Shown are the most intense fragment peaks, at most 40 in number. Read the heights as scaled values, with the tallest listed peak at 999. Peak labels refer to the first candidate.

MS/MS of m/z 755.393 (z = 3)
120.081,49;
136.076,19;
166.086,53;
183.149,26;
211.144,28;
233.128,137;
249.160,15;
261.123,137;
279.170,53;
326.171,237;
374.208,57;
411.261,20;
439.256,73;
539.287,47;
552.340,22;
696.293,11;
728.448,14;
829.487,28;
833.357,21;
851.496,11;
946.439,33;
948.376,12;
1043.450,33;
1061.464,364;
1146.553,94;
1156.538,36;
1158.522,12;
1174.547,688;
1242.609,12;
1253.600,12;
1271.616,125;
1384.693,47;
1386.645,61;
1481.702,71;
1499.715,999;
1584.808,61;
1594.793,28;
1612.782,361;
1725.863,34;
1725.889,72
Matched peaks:
166.09	y_1 +F
279.17	y_2 +L
539.29	y_4 +PY
696.29	b_6
833.36	b_7 +H
946.44	b_8 +L
1061.46	b_9 +D
1174.55	b_10 +I
1271.62	b_11 +P
1384.69	b_12 +I
1499.72	b_13 +D
1612.78	b_14 +L
1725.89	b_15 +L
1043.45	b_9-H2O
1156.54	b_10-H2O
1253.60	b_11-H2O
1481.70	b_13-H2O
1594.79	b_14-H2O
1146.55	a_10
1584.81	a_14
183.15	IP-CO internal
211.14	IP internal
233.13	PY-CO internal
261.12	PY internal
326.17	DIP internal
374.21	LPY internal
439.26	LDIP internal
552.34	PIDLL internal
120.08	immonium F
136.08	immonium Y
Suggested sequence: LSNEHDHLDIPIDLLPYLF
Match confidence: 0.99
Molecular formula: C106H158N24O31 | Peptide ends: one end was not made by the enzyme | Stretches of unproven order: L1-D6, P16-Y17

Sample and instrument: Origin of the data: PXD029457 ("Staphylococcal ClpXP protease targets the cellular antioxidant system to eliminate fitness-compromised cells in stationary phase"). Sample from Staphylococcus aureus. Digestion of the proteins employed trypsin. The measurements were made on Orbitrap Fusion Lumos.